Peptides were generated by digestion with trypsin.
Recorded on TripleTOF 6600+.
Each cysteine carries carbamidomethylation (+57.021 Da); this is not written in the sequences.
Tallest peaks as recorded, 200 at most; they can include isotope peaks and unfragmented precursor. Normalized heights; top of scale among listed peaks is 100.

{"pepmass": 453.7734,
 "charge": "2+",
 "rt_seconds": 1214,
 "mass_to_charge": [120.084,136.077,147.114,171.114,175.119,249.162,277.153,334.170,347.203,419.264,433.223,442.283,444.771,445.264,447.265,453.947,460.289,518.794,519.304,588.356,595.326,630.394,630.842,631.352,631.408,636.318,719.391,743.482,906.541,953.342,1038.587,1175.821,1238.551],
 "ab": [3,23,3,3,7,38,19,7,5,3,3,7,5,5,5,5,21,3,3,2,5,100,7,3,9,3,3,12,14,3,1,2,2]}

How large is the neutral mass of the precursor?
905.532 Da, i.e. (m/z − 1.00728) × 2.

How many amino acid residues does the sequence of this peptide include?
8 residues.

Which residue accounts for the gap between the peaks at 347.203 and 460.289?
Peak-to-peak difference 113.086; matches leucine or isoleucine (L/I), residue mass 113.084.

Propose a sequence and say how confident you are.
YLGLIATR - very strong

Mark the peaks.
{"175.119": "y1", "347.203": "y3", "460.289": "y4", "630.394": "y6", "743.482": "y7", "277.153": "b2", "334.170": "b3", "447.265": "b4", "442.283": "y4-H2O", "249.162": "a2", "419.264": "a4", "444.771": "p-H2O^2", "445.264": "p-NH3^2", "906.541": "p", "171.114": "int LG", "136.077": "immonium Y"}

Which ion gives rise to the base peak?
m/z 630.394 corresponds to y6, i.e. the last 6 residues (GLIATR), charge 1+.